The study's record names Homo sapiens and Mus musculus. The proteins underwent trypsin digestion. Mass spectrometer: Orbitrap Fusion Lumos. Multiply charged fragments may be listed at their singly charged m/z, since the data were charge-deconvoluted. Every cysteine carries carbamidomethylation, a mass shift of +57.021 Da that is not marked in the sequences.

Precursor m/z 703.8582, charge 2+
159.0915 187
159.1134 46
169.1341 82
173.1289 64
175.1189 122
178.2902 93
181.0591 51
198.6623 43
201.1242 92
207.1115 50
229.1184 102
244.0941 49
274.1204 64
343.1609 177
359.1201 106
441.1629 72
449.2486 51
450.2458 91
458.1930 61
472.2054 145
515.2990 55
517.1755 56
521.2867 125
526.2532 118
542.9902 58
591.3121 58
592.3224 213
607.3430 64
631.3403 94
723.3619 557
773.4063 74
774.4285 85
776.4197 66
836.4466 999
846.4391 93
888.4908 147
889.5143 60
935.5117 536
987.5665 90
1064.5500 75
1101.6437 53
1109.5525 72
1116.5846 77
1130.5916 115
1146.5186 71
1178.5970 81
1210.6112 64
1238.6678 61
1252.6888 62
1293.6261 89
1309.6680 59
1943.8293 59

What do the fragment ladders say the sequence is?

In neutral form, the 2+ precursor at m/z 703.8582 has a mass of 1405.702 Da.

The y-ion series, read from the C-terminus, with a start of 19.018 (water plus a proton):
y1 175.1189: +156.1011 = R
y3 450.2458: +275.1269 = a gap that may be F + Q, or K + M(+15.99) (this step gives no order)
y4 521.2867: +71.0409 = A
y5 592.3224: +71.0357 = A
y6 723.3619: +131.0395 = M
y7 836.4466: +113.0847 = L/I
y8 935.5117: +99.0651 = V
y9 1064.5500: +129.0383 = E
y10 1178.5970: +114.0470 = N
y11 1293.6261: +115.0291 = D
Last y ion to whole peptide (MH+): 113.08 = L/I

b-ion ladder, read starting at the N-terminus, from a single proton (1.007):
b2 229.1184: +228.1111 = a gap that may be D + L/I, or E + V, or M + P (this step gives no order)
b3 343.1609: +114.0425 = N
b4 472.2054: +129.0445 = E

Sequence with mass gaps: LDNEVLMAA(275.1269 Da)R. Each L may be isoleucine.

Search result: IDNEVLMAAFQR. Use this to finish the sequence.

275.1269 Da is FQ, whose residues add up to 275.127.
Total: 1405.702 Da calculated, 1405.702 Da from the precursor.

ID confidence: very high, 99%
Fragment assignments: 175.1189 is y1, 450.2458 is y3, 521.2867 is y4, 592.3224 is y5, 723.3619 is y6, 836.4466 is y7, 935.5117 is y8, 1064.5500 is y9, 1178.5970 is y10, 1293.6261 is y11, 229.1184 is b2, 343.1609 is b3, 472.2054 is b4, 201.1242 is a2, 244.0941 is internal-NE, 274.1204 is internal-MAA, 359.1201 is internal-DNE